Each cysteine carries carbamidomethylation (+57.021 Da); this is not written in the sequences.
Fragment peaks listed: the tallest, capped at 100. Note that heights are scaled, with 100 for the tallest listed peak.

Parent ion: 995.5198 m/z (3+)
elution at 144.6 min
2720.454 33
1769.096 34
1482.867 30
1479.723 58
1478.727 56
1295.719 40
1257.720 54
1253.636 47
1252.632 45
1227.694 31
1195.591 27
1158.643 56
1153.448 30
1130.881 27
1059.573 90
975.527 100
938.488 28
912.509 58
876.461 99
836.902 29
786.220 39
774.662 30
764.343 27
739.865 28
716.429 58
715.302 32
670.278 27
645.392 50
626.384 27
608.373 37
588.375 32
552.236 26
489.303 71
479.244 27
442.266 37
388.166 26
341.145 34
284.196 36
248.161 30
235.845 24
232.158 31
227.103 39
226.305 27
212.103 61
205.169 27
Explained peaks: 248.161 is y2, 489.303 is y4, 588.375 is y5, 645.392 is y6, 716.429 is y7, 876.461 is y8, 975.527 is y9, 1252.632 is y11, 1478.727 is y13, 739.865 is y13++, 284.196 is b3, 626.384 is b7, 1295.719 is b13, 836.902 is y15-NH3++, 608.373 is b7-H2O, 341.145 is internal NPE, 388.166 is internal VCAG, 442.266 is internal VIQT, 715.302 is internal PNPENY, 1253.636 is y11 iso1, 1479.723 is y13 iso1
Assignment: LLGLGTALLDNVDPNPENYVCAGVIQTK
Conf.: 90%
Not ruled out: none
Mods: only the fixed ones; Formula: C131H214N34O43S; Monoisotopic mass: 2983.5325 Da; Error: +1.7 ppm; Bond coverage: 12 of 27; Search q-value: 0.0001; Protein match: AP-2 complex subunit alpha (AP2A1, A0A671YC99); Precursor neutral mass: 2983.538 Da; Residues the ladder does not order: L1-G3, L4-A7, L8-D13, P14-N15, P16-E17, N18-Y19, I25-Q26, T27-K28

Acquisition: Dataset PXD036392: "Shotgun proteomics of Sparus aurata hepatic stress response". The sample material stems from Sparus aurata. Sample details: material: liver; trial: net handling; time: 45 days. Proteins were cut into peptides with trypsin. Instrument | Q Exactive.